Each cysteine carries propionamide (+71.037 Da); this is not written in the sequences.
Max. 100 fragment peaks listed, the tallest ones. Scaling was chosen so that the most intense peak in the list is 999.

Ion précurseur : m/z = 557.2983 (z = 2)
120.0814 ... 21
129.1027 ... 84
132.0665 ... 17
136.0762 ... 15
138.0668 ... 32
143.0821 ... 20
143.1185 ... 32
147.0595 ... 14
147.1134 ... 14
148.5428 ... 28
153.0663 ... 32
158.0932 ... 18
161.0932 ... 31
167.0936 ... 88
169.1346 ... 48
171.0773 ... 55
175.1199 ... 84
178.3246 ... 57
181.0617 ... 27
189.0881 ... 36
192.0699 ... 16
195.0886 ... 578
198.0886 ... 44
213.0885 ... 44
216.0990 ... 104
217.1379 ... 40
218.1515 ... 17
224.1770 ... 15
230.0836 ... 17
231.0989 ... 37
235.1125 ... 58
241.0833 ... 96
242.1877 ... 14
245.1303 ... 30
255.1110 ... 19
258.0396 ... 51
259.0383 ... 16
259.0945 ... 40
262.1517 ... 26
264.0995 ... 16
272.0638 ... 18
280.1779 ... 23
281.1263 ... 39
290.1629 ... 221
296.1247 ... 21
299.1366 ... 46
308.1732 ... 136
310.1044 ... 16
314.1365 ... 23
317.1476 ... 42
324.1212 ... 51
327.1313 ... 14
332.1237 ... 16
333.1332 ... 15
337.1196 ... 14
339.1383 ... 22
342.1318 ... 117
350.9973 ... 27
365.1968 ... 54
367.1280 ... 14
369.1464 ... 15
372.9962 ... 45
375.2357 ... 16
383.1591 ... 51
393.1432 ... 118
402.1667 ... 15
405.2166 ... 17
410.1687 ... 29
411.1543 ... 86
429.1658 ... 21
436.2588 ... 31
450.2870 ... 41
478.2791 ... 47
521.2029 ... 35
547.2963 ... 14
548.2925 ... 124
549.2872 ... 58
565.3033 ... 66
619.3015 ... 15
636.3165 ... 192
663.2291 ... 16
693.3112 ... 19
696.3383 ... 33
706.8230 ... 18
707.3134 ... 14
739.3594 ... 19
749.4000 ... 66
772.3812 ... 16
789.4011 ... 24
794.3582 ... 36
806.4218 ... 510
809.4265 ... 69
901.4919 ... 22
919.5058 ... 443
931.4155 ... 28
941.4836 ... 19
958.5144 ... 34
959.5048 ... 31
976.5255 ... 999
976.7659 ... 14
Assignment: HGLGISCLSR, probability 99%
PTMs: only the fixed ones
Chemical formula: C46H80N16O14S
Mass error: +5.4 ppm
Intensity explained: 60%
Bond coverage: 9 of 9
Observed mass: 1112.582 Da
Marked peaks:
ion	m/z
y1	175.1199
y2	262.1517
y3	375.2357
y4	549.2872
y5	636.3165
y6	749.4000
y7	806.4218
y8	919.5058
y9	976.5255
b2	195.0886
b3	308.1732
b4	365.1968
b5	478.2791
b7	739.3594
y1-NH3	158.0932
y7-NH3	789.4011
y8-H2O	901.4919
y9-H2O	958.5144
y9-NH3	959.5048
b3-H2O	290.1629
b6-H2O	547.2963
a2	167.0936
a3	280.1779
a5	450.2870
prec-H2O(2+)	548.2925

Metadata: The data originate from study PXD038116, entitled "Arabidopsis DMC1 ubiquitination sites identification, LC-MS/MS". Experimental condition: organism: Arabidopsis thaliana; material: recombinant DMC1 protein purified from Escherichia coli; treatment: in vitro ubiquitination assay. The protein sample was treated with trypsin for digestion. The data come from Orbitrap Fusion Lumos.